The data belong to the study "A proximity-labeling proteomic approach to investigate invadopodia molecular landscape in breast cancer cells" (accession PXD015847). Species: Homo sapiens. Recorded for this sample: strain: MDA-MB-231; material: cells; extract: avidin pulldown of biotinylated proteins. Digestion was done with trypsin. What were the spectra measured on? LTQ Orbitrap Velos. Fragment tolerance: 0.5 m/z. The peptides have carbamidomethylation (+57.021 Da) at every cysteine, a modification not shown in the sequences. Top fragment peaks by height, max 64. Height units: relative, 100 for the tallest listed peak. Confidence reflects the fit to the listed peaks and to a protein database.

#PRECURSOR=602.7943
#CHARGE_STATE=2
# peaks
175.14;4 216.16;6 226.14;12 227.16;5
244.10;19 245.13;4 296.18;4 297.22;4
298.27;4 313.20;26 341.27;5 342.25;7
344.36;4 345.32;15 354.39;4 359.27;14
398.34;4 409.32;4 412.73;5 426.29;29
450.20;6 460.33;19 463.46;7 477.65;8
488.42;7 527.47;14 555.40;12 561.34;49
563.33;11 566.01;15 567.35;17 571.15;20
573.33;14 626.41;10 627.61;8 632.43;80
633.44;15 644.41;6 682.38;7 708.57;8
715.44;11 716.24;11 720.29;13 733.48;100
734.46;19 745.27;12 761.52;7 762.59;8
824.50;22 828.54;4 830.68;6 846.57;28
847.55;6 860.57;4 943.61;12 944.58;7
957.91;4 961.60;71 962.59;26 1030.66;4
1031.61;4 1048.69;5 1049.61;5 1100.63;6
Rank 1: NES(fo)LTATDGLR
Conf.: very likely
Competing matches: none close
Modified residues: formylation on S3
Calculated mass: 1203.5731 Da
Error: +0.7 ppm
Bond coverage: 8 of 10
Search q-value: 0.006
From protein: SH3 and PX domain-containing protein 2A (SH3PXD2A, Q5TCZ1)
Residues: 1000-1010
Organism: Homo sapiens
Peaks accounted for: 175.14 [y1] | 345.32 [y3] | 460.33 [y4] | 561.34 [y5] | 632.43 [y6] | 733.48 [y7] | 846.57 [y8] | 961.60 [y9] | 244.10 [b2] | 359.27 [b3] | 573.33 [b5] | 644.41 [b6] | 860.57 [b8] | 1030.66 [b10] | 715.44 [y7-H2O] | 828.54 [y8-H2O] | 943.61 [y9-H2O] | 226.14 [b2-H2O] | 341.27 [b3-H2O] | 342.25 [b3-NH3] | 555.40 [b5-H2O] | 626.41 [b6-H2O] | 216.16 [a2] | 633.44 [y6 13C] | 734.46 [y7 13C] | 847.55 [y8 13C] | 962.59 [y9 13C]